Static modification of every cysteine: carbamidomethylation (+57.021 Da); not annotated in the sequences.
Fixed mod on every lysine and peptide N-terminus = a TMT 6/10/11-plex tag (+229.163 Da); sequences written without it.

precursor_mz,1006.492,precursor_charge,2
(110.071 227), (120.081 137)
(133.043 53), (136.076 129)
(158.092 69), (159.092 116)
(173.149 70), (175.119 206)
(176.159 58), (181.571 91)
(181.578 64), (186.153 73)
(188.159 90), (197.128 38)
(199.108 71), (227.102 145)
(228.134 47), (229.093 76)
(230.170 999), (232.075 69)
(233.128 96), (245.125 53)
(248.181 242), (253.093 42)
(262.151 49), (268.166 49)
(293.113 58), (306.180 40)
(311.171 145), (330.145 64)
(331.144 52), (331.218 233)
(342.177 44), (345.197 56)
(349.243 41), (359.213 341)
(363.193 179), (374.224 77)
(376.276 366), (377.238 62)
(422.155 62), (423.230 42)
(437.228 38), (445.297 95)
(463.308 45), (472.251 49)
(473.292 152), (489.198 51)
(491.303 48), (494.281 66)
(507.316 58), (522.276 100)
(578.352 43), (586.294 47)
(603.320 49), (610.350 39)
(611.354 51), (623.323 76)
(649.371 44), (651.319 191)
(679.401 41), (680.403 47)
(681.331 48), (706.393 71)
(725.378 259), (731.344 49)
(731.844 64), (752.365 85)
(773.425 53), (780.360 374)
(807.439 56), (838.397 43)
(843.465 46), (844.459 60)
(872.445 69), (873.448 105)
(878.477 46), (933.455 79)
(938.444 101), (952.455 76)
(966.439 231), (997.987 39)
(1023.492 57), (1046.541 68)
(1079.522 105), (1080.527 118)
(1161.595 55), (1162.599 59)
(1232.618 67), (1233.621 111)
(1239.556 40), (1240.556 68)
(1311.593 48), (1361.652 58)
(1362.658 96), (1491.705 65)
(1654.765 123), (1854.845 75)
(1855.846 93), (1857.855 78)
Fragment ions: 175.119 is y1 +R | 262.151 is y2 +S | 603.320 is y5 +NNI | 773.425 is y7 +AV | 933.455 is y8 +C | 1046.541 is y9 +I | 1232.618 is y10 +W | 1361.652 is y11 +E | 681.331 is y11 2+ | 359.213 is b1 +E | 522.276 is b2 +Y | 651.319 is b3 +E | 780.360 is b4 +E | 966.439 is b5 +W | 1079.522 is b6 +I | 1239.556 is b7 +C | 158.092 is y1-NH3 | 245.125 is y2-NH3 | 472.251 is y4-NH3 | 586.294 is y5-NH3 | 331.218 is a1 | 494.281 is a2 | 623.323 is a3 | 752.365 is a4 | 938.444 is a5 | 331.144 is int(CAV) | 342.177 is int(NNI) | 422.155 is int(YEE) | 133.043 is immonium C(cam) | 136.076 is immonium Y | 159.092 is immonium W | 230.170 is cleaved tag | 1080.527 is b6 M+1 | 1362.658 is y11 M+1
Candidate peptides:
1. EYEEWICAVNNISR | almost certain, 99%
Mods: only the fixed ones; Chemical formula: C85[13C]4H135N22[15N]O28S; Theoretical neutral mass: 2010.9672 Da; Residues whose order the peaks leave open: A8-V9, N10-I12
Another precursor seems to contribute: GSVHDFPEFDANQDAEALYTAMK, charge 3, m/z 1005.49; its peaks: 374.224 is b2 | 376.276 is y1 | 473.292 is b3 | 507.316 is y2 | 578.352 is y3 | 610.350 is b4 | 679.401 is y4 | 725.378 is b5 | 872.445 is b6

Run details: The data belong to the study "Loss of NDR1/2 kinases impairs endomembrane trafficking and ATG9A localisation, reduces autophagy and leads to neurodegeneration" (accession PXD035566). Biological source: Mus musculus. Cleavage enzyme: trypsin. Recorded with HCD fragmentation (instrument: Orbitrap Eclipse).